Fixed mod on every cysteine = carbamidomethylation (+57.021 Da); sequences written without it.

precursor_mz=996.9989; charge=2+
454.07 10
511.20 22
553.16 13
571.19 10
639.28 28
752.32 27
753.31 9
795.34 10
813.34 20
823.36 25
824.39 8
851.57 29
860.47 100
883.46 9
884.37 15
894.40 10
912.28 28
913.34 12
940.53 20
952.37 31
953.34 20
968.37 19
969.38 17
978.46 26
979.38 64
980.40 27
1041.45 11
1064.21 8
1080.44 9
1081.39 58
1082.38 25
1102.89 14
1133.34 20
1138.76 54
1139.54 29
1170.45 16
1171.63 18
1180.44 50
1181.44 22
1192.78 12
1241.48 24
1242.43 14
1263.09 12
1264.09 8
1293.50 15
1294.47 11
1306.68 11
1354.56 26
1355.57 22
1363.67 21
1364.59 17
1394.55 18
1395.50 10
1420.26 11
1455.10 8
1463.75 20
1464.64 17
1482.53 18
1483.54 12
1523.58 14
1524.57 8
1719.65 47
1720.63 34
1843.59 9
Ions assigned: y4 at 511.20 | y5 +Q at 639.28 | y6 +I at 752.32 | y7 +A at 823.36 | y8 +E at 952.37 | y9 +E at 1081.39 | y10 +V at 1180.44 | y11 +L at 1293.50 | y12 +T at 1394.55 | y13 +E at 1523.58 | y15 +PV at 1719.65 | y15++ at 860.47 | y16++ +C at 940.53 | b7 at 813.34 | b8 +V at 912.28 | b9 +E at 1041.45 | b10 +E at 1170.45 | b11 +A at 1241.48 | b12 +I at 1354.56 | b13 +Q at 1482.53 | b7-H2O at 795.34 | b8-H2O at 894.40 | a5 at 571.19 | a8 at 884.37 | y6 isotope at 753.31 | y7 isotope at 824.39 | b8 isotope at 913.34 | y8 isotope at 953.34 | y9 isotope at 1082.38 | y10 isotope at 1181.44 | b11 isotope at 1242.43 | y11 isotope at 1294.47 | b12 isotope at 1355.57 | y12 isotope at 1395.50 | b13 isotope at 1483.54 | y13 isotope at 1524.57 | y15 isotope at 1720.63
Peptide: ICPVETLVEEAIQCAEK(+4) [0.99]
PTMs: a SILAC label on K17
Theoretical neutral mass: 1991.9846 Da
Share of listed intensity explained: 62%
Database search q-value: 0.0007
Source protein: Enoyl-CoA hydratase, mitochondrial (ECHS1, P30084)
Protein positions: 212-228

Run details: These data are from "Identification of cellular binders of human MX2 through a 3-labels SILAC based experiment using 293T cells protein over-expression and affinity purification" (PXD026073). The sample comes from Homo sapiens. Conditions of this sample: strain: 293T; material: cell lysate; extract: streptavidin affinity purification. Proteins were proteolysed with trypsin. The instrument in this experiment was LTQ Orbitrap Velos. Expect fragment mass errors of up to 0.5 m/z.